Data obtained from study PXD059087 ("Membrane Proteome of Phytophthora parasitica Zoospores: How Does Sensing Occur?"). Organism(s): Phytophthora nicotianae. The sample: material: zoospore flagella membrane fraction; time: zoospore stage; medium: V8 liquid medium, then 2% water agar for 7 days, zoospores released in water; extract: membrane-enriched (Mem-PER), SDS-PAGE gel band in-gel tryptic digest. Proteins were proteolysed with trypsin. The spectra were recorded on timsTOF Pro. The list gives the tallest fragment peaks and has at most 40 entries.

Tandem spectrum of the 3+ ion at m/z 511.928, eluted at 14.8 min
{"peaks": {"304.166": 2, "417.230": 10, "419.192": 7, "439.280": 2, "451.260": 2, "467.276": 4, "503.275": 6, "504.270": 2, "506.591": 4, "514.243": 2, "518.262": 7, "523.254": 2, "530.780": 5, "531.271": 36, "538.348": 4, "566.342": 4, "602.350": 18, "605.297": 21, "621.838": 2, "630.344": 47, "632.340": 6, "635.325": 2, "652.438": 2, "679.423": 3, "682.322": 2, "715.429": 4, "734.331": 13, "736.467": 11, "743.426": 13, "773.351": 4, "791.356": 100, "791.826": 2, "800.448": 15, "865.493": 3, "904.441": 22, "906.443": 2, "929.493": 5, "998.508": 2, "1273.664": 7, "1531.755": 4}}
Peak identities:
- y2, 304.166
- y3, 419.192
- y4, 518.262
- y5, 605.297
- y6, 734.331
- y7, 791.356
- y8, 904.441
- b3, 417.230
- b4, 531.271
- b5, 630.344
- b6, 743.426
- b7, 800.448
- b8, 929.493
- y7-H2O, 773.351
- b4-CH4SO, 467.276
- b4-NH3, 514.243
- b5-CH4SO, 566.342
- b8-CH4SO, 865.493
- b9-H2O, 998.508
- a4, 503.275
- a5, 602.350
- a6, 715.429
First choice: RIM(ox)NVIGESVDER
Estimated probability: 99%
Could also be: none
Modifications: oxidation on M3
Calculated monoisotopic mass: 1532.7617 Da
Share of listed intensity explained: 84%
Protein's organism: Phytophthora nicotianae
Precursor neutral mass: 1532.762 Da